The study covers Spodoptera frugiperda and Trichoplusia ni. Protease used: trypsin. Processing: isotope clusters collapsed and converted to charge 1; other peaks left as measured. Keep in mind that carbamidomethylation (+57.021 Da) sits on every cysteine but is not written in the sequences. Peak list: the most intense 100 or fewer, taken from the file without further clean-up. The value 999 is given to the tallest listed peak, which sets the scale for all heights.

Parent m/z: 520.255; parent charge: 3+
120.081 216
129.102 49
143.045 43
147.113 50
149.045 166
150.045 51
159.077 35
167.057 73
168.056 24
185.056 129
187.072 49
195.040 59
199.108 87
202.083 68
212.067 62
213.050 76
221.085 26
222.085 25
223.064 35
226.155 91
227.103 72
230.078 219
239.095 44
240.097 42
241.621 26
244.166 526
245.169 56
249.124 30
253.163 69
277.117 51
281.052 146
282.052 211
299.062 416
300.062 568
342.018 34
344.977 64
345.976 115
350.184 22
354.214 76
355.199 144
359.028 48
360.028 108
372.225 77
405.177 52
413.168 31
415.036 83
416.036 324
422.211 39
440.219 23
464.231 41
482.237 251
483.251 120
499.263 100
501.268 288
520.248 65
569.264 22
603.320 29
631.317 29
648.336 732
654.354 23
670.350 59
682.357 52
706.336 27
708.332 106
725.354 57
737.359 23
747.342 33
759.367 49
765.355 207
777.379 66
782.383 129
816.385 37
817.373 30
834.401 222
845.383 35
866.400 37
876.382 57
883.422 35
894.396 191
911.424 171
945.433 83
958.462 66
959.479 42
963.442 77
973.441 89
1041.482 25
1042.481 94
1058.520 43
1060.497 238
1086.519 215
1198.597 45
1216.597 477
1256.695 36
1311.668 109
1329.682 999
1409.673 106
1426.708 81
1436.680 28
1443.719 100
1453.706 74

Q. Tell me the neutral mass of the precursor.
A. Result 1557.743 Da; calc: (m/z − 1.00728) × 3.

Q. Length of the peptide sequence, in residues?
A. 13 residues long.

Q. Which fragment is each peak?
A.
y11	1329.682
y5	648.336
y2	244.166
y10	1216.597
y4	501.268
b4-NH3	482.237
y9	1060.497
y7	834.401
b2	230.078
immonium F	120.081
b7-NH3	765.355
b8-NH3	894.396
b8	911.424
y3-NH3	355.199
b7	782.383
y11-H2O	1311.668
b6-NH3	708.332
b4	499.263
y12	1443.719
y9-H2O	1042.481
y2-H2O	226.155
int(PE-CO)	199.108
y8-H2O	945.433
y12-NH3	1426.708
y8	963.442
y3	372.225
y3-H2O	354.214
b2-NH3	213.050
int(PE)	227.103
a2	202.083
y6	777.379
b2-H2O	212.067
b6	725.354
y2 isotope	245.169
int(FEQ)	405.177
int(EF)	277.117
y1	147.113
int(EG)	187.072
y1-H2O	129.102
y6-H2O	759.367
y10-H2O	1198.597
y7-H2O	816.385
a8	883.422
int(EG-CO)	159.077
int(PEGE)	413.168
int(EF-CO)	249.124
y7-NH3	817.373
b4-NH3^2	241.621

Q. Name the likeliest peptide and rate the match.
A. DNLRPEGEFEQPK
How sure: firm

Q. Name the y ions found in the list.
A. y1, y2, y3, y4, y5, y6, y7, y8, y9, y10, y11 and y12.

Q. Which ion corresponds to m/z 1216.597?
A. The peak at m/z 1216.597 is assigned to y10, which represents the last 10 residues (RPEGEFEQPK), charge 1+.